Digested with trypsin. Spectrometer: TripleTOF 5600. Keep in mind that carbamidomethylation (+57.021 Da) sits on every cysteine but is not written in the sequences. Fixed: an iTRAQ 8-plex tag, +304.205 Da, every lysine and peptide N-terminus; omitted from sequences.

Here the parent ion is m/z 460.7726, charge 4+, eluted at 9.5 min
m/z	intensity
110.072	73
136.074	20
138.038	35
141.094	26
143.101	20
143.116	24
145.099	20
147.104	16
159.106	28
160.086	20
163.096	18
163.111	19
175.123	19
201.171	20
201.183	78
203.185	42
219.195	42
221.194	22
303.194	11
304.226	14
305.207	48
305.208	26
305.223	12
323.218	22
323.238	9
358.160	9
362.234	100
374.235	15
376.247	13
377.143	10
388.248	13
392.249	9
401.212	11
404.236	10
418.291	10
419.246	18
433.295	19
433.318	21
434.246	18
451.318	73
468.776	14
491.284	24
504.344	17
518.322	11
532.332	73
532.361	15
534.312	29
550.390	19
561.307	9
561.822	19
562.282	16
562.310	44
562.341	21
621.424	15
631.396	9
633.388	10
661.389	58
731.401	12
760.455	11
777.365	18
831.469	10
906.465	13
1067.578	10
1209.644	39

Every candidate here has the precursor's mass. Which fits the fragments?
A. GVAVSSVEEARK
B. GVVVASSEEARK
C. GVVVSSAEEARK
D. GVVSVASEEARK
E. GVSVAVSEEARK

A

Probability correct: 0.98
Explained peaks:
m/z 362.23: b1
m/z 451.32: y1
m/z 532.33: b3
m/z 561.82: y7++
m/z 504.34: a3
m/z 468.78: y5++
m/z 731.40: y11-NH3++
m/z 358.16: VEE internal
m/z 631.40: b4